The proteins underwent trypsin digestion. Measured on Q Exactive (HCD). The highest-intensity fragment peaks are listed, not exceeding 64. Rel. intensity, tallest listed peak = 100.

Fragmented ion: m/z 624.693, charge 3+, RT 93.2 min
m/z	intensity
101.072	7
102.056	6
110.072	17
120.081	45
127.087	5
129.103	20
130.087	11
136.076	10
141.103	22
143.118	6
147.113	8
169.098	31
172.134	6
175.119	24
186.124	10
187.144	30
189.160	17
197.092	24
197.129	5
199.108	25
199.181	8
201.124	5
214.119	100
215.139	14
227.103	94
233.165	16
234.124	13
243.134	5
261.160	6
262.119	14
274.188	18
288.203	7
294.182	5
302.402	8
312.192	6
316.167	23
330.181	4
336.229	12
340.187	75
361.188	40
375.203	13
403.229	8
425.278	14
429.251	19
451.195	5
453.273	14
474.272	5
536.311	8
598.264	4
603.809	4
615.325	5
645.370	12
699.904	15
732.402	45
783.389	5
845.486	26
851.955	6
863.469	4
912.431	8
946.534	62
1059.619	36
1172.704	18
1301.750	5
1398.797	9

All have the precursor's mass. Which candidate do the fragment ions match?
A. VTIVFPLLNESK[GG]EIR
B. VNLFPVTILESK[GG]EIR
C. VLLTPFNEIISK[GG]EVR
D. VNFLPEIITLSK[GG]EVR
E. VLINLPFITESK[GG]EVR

Answer: D
The b and y ion matches total 3 for A, 7 for B, 6 for C, 15 for D and 5 for E.

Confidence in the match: secure
Ion assignments: immonium E at 102.056, immonium F at 120.081, y1 at 175.119, a2 at 186.124, IT-CO internal at 187.144, b2-NH3 at 197.092, IT-H2O internal at 197.129, PE-CO internal at 199.108, LS internal at 201.124, b2 at 214.119, IT internal at 215.139, PE internal at 227.103, FL-CO internal at 233.165, NF-CO internal at 234.124, EI internal at 243.134, FL internal at 261.160, NF internal at 262.119, y2 at 274.188, SK[GG] internal at 330.181, LPE internal at 340.187, b3 at 361.188, NFL internal at 375.203, y3 at 403.229, LPEI internal at 453.273, b4 at 474.272, y4 at 645.370, y11++ at 699.904, y5 at 732.402, y6 at 845.486, y7 at 946.534, y8 at 1059.619, y9 at 1172.704, y10 at 1301.750, y11 at 1398.797